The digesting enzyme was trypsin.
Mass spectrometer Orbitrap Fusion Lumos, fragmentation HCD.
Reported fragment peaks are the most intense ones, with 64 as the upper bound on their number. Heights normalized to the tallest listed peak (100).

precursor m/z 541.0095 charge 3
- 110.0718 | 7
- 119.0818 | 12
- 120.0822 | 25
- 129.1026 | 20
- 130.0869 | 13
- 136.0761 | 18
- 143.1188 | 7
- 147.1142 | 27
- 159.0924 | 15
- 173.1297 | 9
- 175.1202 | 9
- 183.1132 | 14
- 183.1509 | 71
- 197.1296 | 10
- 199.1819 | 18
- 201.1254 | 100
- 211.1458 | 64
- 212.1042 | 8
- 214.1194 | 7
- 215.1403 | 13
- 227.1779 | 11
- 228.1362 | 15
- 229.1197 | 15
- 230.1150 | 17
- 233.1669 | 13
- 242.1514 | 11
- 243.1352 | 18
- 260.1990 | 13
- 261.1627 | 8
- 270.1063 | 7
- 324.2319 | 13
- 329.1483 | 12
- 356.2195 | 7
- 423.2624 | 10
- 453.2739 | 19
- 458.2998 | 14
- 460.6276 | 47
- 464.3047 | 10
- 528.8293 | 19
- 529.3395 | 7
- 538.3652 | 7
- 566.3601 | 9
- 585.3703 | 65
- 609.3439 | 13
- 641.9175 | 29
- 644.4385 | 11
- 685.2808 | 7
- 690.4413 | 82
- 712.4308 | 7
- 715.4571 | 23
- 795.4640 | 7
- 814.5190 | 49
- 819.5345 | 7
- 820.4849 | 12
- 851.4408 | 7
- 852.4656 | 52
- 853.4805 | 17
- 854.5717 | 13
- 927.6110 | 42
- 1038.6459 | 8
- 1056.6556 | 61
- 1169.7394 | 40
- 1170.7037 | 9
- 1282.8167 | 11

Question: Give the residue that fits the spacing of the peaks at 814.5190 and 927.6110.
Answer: That is a gap of 113.0920, so it matches leucine or isoleucine (L/I) (residue mass 113.0841).

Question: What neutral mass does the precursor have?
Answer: The expression (m/z − 1.00728) × 3 evaluates to 1620.007 Da.

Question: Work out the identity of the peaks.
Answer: y1-H2O 129.1026, y1-NH3 130.0869, y1 147.1142, b3 242.1514, y2 260.1990, int IPL 324.2319, int LIE 356.2195, int PLIE 453.2739, y4 458.2998, y12(3+) 460.6276, y8(2+) 464.3047, y9(2+) 528.8293, int PLIEI 566.3601, y10(2+) 585.3703, y11(2+) 641.9175, y12(2+) 690.4413, y6 715.4571, y7 814.5190, y8 927.6110, y9-H2O 1038.6459, y9 1056.6556, y10 1169.7394, y11 1282.8167

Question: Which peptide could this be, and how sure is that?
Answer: AGIPLIEIVTRPTIK [confident]